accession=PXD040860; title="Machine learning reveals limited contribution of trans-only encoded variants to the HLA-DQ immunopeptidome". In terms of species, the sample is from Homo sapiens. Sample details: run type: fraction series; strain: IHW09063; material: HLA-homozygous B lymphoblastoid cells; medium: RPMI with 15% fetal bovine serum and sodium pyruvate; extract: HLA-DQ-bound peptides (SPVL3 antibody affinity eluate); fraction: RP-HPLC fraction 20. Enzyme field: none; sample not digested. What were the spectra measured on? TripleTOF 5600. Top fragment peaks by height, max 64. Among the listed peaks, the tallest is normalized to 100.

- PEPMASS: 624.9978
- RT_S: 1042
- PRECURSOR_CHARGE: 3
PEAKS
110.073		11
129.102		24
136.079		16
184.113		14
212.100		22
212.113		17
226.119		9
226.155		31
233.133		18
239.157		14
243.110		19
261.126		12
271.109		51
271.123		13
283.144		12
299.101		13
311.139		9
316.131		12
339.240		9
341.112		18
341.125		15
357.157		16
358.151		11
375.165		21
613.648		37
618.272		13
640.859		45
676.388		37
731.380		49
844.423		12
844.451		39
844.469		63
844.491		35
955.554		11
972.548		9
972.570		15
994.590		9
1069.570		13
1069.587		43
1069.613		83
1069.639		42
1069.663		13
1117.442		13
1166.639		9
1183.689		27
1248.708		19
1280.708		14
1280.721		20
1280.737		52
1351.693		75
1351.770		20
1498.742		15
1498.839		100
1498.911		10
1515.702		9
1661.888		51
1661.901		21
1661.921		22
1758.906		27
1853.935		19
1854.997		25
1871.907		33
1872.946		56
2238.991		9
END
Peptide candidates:
#1 NPYFAPNPKIIRQEEG - 0.99
Matched intensity: 38%
Order not fixed by the main ion series: R12-G16
Assignments: 136.079 -> immonium Y; 184.113 -> a2; 212.100 -> b2; 283.144 -> int(APN); 339.240 -> int(PKI); 357.157 -> b3-H2O; 358.151 -> b3-NH3; 375.165 -> b3; 618.272 -> y5; 640.859 -> y11++; 676.388 -> y12++; 731.380 -> y6; 844.451 -> y7; 955.554 -> y8-NH3; 972.548 -> y8; 1069.587 -> y9; 1166.639 -> y10-NH3; 1183.689 -> y10; 1280.708 -> y11; 1351.770 -> y12; 1498.839 -> y13; 1661.888 -> y14; 1758.906 -> y15